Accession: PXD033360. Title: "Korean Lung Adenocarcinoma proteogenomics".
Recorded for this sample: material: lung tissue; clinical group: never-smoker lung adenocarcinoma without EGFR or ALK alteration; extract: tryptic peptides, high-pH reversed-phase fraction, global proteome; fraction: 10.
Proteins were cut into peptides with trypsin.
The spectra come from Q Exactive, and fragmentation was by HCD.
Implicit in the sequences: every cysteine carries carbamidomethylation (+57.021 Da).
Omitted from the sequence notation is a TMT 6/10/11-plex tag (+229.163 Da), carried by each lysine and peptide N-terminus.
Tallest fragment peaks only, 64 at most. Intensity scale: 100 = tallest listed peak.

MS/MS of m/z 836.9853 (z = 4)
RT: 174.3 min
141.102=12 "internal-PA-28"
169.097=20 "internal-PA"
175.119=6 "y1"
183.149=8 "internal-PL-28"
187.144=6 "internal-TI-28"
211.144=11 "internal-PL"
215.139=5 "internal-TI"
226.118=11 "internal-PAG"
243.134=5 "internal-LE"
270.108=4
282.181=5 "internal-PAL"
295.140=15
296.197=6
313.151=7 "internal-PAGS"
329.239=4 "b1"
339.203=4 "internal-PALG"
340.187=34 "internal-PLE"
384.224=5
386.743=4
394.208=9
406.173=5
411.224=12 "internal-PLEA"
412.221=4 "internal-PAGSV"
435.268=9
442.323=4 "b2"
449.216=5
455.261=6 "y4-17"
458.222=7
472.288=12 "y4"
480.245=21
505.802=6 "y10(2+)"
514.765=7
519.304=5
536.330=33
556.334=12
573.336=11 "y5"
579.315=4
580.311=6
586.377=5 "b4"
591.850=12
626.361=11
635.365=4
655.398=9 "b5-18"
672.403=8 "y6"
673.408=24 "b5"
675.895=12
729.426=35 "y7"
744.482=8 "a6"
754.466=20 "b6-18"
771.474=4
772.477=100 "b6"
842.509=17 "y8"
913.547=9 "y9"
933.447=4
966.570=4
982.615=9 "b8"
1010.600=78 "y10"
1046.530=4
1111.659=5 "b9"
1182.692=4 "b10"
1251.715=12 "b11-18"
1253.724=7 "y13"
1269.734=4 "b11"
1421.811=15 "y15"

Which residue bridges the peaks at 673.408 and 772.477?
Gap 99.069: valine (V), residue mass 99.068.

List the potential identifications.
VLGSSVPLEASVLVTIEPAGSVPALGVTPTVR 0.99